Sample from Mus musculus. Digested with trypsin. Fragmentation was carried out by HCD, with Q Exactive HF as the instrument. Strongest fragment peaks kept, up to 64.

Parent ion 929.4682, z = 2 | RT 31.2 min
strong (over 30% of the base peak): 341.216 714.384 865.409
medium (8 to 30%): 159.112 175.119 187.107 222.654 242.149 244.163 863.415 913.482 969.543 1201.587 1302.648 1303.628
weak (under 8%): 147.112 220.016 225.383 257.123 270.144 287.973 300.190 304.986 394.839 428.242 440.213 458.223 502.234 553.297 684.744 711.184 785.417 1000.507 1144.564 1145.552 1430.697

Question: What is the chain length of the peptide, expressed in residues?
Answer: A total of 19 residues.

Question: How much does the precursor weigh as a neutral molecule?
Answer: With 1.00728 as the proton mass, (m/z − 1.00728) × 2 = 1856.922 Da.

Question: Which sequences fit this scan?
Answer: SVLQQTGGSSGAAPTNVQR (prob. 0.99)

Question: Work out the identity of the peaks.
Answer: 159.112 (a2), 175.119 (y1), 187.107 (b2), 270.144 (internal APT), 300.190 (b3), 341.216 (internal VLQ), 428.242 (b4), 714.384 (b7), 785.417 (y7), 913.482 (y9), 1000.507 (y10), 1144.564 (b13), 1201.587 (y13), 1302.648 (y14), 1430.697 (y15)

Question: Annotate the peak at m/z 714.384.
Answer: Peak m/z 714.384 -> b7: the first 7 residues (SVLQQTG), charge 1+.

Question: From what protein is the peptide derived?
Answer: Aminoacyl tRNA synthase complex-interacting multifunctional protein 2 (Aimp2, Q8R010), residues 283 to 301.

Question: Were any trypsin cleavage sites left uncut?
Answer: None present.

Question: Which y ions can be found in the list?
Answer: y1, y7, y9, y10, y13, y14 and y15.